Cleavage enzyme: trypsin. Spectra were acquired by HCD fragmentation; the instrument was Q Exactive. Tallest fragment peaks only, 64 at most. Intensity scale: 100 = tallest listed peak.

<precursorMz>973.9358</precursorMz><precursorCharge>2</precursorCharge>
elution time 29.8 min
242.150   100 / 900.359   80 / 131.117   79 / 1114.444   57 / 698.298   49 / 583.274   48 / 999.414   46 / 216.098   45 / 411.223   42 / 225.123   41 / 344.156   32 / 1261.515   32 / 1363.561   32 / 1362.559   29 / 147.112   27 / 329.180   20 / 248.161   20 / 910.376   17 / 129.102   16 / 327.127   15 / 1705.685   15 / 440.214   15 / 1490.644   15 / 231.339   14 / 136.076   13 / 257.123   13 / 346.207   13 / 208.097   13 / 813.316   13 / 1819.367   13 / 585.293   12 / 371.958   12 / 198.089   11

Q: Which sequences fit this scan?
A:
  LQSQQTFDVSDDGDYTK	0.99

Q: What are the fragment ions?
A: 129.10 [y1-H2O] | 136.08 [imm. Y] | 147.11 [y1] | 216.10 [int(QS)] | 225.12 [b2-NH3] | 242.15 [b2] | 248.16 [y2] | 257.12 [int(QQ)] | 329.18 [b3] | 344.16 [int(QSQ)] | 411.22 [y3] | 440.21 [b4-NH3] | 583.27 [y5] | 585.29 [b5] | 698.30 [y6] | 813.32 [y7] | 900.36 [y8] | 999.41 [y9] | 1114.44 [y10] | 1261.52 [y11] | 1362.56 [y12] | 1363.56 [y12 isotope] | 1490.64 [y13] | 1705.69 [y15]